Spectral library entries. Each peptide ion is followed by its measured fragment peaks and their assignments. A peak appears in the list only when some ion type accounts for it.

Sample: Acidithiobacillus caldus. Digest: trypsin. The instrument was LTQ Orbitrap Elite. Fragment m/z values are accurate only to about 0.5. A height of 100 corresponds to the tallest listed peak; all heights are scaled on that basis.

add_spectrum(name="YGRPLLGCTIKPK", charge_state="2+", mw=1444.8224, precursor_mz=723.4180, x=[226.1, 244.1, 349.1, 481.2, 559.3, 587.3, 650.3, 714.4, 860.4, 943.4, 961.5, 1046.5, 1069.6, 1074.5, 1075.5, 1202.6], i=[5, 9, 4, 2, 16, 3, 9, 49, 2, 11, 4, 8, 11, 47, 4, 100], ion=["y2-H2O+", "y2+", "a3+", "b9++", "a5+", "b5+", "b12++", "precursor-H2O++", "b8+", "b9-H2O+", "b9+", "a10+", "y10+", "b10+", "b10+ 13C", "b11+"])
Probability: 99%

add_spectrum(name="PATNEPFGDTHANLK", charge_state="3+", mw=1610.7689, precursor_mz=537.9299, x=[169.1, 223.1, 270.1, 291.7, 342.2, 367.2, 428.2, 445.3, 513.3, 532.0, 550.3, 582.4, 605.9, 667.8, 671.8, 683.4, 722.4, 733.4, 748.9, 757.9, 798.4, 837.5, 855.5, 856.5, 911.5, 929.4, 1002.6, 1099.5, 1100.6], i=[7, 5, 4, 19, 51, 5, 10, 41, 44, 74, 79, 19, 13, 8, 19, 21, 100, 22, 21, 64, 11, 4, 33, 12, 14, 21, 4, 15, 4], ion=["b2+", "y4++", "b3+", "y5++", "y6++", "b4-NH3+", "y8++ or y4-NH3+", "y4+", "b5+", "precursor-H2O+++", "y10++", "y5+", "y11-H2O++", "b13-H2O++", "y12++", "y6+", "y13++", "b14++", "y14-H2O++", "y14++", "y7+", "y8-H2O+", "y8+", "y8+ 13C", "b9-H2O+", "b9+", "y9+", "y10+", "y10+ 13C"])
Probability: 99%